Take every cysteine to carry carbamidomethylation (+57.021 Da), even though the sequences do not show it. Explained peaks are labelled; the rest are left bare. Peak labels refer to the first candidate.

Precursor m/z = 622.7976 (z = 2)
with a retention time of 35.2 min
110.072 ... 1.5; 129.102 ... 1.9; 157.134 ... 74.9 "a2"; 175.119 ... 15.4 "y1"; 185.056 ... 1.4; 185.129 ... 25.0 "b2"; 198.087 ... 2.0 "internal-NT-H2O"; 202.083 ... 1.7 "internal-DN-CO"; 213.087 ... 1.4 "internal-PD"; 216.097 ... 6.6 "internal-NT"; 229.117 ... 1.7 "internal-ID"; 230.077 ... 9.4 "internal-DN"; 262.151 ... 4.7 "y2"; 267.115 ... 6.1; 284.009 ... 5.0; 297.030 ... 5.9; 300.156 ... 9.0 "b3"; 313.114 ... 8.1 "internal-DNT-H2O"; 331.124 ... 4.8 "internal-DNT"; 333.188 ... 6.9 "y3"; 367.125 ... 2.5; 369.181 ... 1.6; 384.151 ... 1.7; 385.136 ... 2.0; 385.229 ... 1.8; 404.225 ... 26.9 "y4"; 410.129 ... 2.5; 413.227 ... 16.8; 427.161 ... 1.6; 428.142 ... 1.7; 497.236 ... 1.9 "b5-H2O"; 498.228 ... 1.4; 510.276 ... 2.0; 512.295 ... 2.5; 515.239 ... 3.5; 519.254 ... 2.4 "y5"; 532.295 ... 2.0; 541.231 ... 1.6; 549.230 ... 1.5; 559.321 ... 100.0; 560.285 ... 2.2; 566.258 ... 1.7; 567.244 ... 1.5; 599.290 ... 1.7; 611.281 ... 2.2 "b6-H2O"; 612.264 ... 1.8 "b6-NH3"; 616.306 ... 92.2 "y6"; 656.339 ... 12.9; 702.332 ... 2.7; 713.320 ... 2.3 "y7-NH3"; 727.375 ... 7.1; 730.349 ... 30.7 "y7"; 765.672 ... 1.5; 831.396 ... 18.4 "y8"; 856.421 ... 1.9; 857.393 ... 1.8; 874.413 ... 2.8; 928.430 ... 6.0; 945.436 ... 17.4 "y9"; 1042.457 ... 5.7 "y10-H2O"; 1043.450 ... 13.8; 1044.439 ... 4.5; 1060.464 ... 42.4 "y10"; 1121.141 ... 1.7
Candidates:
- AIDNTNPDAASR (0.99)
Modified residues: none
Molecular formula: C49H81N17O21
Calculated monoisotopic mass: 1243.5793 Da
Explained intensity: 64%
Taxon: Homo sapiens
Order not shown by the fragments: A1-I2

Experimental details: Taxon: Homo sapiens. Experimental condition: strain: HEK293T; material: cells; method: Q Exactive, data-dependent MS/MS. Precursors were fragmented using HCD.